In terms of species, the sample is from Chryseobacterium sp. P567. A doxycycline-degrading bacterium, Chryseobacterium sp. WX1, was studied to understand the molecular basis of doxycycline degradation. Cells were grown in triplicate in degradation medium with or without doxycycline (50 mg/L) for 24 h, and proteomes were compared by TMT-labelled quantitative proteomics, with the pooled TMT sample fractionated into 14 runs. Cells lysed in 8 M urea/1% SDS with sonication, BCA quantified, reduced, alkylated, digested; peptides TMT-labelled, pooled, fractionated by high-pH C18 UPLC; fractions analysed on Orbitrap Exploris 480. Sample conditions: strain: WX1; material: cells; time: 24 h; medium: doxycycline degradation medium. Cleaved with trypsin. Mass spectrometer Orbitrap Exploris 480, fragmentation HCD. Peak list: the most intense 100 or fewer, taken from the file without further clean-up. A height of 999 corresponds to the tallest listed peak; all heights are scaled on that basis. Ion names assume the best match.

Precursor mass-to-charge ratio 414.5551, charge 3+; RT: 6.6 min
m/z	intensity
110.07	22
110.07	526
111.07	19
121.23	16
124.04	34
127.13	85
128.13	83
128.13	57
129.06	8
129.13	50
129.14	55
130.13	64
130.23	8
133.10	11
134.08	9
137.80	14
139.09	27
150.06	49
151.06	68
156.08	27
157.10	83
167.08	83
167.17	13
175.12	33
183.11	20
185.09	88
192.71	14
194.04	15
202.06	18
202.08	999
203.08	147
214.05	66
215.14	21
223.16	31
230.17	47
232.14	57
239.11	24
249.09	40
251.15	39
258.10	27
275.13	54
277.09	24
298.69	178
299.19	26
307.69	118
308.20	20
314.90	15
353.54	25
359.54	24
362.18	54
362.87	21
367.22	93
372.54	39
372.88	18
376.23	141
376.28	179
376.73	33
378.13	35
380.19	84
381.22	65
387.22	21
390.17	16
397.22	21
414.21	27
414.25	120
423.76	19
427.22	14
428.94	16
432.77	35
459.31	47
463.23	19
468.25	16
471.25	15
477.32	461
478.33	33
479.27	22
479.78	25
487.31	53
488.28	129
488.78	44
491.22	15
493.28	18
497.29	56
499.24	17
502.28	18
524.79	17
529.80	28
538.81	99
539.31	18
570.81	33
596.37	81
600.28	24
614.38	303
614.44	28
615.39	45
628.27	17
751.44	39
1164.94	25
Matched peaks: 376.28 -> y1 +K[TMT6plex] | 477.32 -> y2 +T | 614.38 -> y3 +H | 307.69 -> y3++ | 751.44 -> y4 +H | 376.23 -> y4++ | 432.77 -> y5++ +I | 497.29 -> y6++ +E | 570.81 -> y7++ +M[Oxidation] | 249.09 -> b2 +TM[Oxidation] | 378.13 -> b3 +E | 491.22 -> b4 +I | 628.27 -> b5 +H | 459.31 -> y2-H2O | 596.37 -> y3-H2O | 298.69 -> y3-H2O++ | 367.22 -> y4-H2O++ | 423.76 -> y5-H2O++ | 488.28 -> y6-H2O++ | 538.81 -> y7-CH4SO++ | 185.09 -> b2-CH4SO | 427.22 -> b4-CH4SO | 600.28 -> a5 | 223.16 -> internal-IH-CO | 239.11 -> internal-HT | 251.15 -> internal-IH | 275.13 -> internal-HH | 277.09 -> internal-M[Oxidation]E | 362.18 -> internal-EIH-H2O | 380.19 -> internal-EIH | 390.17 -> internal-M[Oxidation]EI | 110.07 -> immonium H | 230.17 -> cleaved tag | 127.13 -> reporter ion | 128.13 -> reporter ion | 128.13 -> reporter ion | 129.13 -> reporter ion | 129.14 -> reporter ion | 130.13 -> reporter ion | 111.07 -> immonium H isotope | 299.19 -> y3-H2O++ isotope | 308.20 -> y3++ isotope | 376.73 -> y4++ isotope | 478.33 -> y2 isotope | 488.78 -> y6-H2O++ isotope | 539.31 -> y7-CH4SO++ isotope | 615.39 -> y3 isotope
Possible peptides: {"TM[Oxidation]EIHHTK[TMT6plex]": 0.99}
PTMs: oxidation on M2 and a TMT 6/10/11-plex tag on K8
Chemical formula: C50[13C]4H89N14[15N]O16S
Matched intensity: 59%
Residues whose order the peaks leave open: none